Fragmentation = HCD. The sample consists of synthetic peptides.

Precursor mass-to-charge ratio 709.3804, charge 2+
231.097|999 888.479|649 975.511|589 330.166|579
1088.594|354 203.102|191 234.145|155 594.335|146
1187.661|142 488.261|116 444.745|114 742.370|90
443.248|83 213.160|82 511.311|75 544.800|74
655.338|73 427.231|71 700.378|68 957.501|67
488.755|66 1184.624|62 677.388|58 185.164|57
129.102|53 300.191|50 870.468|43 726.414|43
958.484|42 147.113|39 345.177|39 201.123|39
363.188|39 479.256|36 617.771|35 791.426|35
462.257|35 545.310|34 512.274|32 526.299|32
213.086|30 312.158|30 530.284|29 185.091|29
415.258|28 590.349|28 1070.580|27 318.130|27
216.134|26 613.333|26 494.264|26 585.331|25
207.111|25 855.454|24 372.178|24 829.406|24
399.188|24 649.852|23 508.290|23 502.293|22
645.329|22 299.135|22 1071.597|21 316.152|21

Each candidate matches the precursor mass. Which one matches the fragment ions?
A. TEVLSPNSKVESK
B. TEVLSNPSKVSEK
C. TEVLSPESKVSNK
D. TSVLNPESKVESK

Best fit: A

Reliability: 0.99
Peaks accounted for:
  231.10 b_2
  888.48 y_8
  975.51 y_9
  330.17 b_3
  1088.59 y_10
  203.10 a_2
  234.15 y_2
  594.34 y_11 2+
  1187.66 y_11
  488.26 y_9 2+
  444.75 y_8 2+
  443.25 b_4
  213.16 internal VL
  544.80 y_10 2+
  655.34 internal PNSKVE
  427.23 internal PNSK
  700.38 precursor-H2O 2+
  957.50 y_9-H2O
  1184.62 b_11
  677.39 y_6
  185.16 internal VL-CO
  129.10 y_1-H2O
  300.19 internal VLS
  870.47 y_8-H2O
  958.48 y_9-NH3
  147.11 y_1
  345.18 y_3-H2O
  201.12 internal LS
  363.19 y_3
  479.26 y_9-H2O 2+
  791.43 y_7
  462.26 y_4
  512.27 b_5-H2O
  526.30 internal PNSKV
  213.09 b_2-H2O
  312.16 b_3-H2O
  530.28 b_5
  185.09 internal SP
  415.26 a_4
  590.35 y_5
  1070.58 y_10-H2O
  216.13 y_2-H2O
  585.33 y_11-H2O 2+
  649.85 y_12-H2O 2+
  299.14 internal SPN
  316.15 internal VES